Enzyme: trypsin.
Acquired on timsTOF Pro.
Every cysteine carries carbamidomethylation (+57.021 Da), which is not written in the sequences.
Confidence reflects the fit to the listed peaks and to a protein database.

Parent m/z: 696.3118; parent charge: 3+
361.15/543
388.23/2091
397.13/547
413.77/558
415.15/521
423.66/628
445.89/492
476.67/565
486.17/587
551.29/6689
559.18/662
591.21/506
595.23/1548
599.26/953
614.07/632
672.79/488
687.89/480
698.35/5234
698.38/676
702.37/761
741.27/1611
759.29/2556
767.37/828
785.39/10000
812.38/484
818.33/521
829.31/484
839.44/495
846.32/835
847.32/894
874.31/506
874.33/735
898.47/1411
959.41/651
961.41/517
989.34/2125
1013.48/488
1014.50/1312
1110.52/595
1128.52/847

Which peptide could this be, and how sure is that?
ISPDGECSIDDLSFYVNR
Confidence in the match: 99%

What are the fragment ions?
mz,ion
785.39,y(6)
551.29,y(4)
698.35,y(5)
759.29,b(7)
388.23,y(3)
741.27,b(7)-18
898.47,y(7)
599.26,b(6)
847.32,b(8)+i
1128.52,y(9)
846.32,b(8)
767.37,y(6)-18
559.18,int. PDGEC
959.41,b(9)
1110.52,y(9)-18
361.15,int. CSI
818.33,a(8)

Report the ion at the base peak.
The signal at m/z 785.39 is annotated y(6): the last 6 residues (SFYVNR), charge 1+.

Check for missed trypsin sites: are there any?
No, none.

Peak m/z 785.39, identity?
The signal at m/z 785.39 corresponds to y(6), namely the last 6 residues (SFYVNR), charge 1+.

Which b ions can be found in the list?
b6, b7, b8 and b9.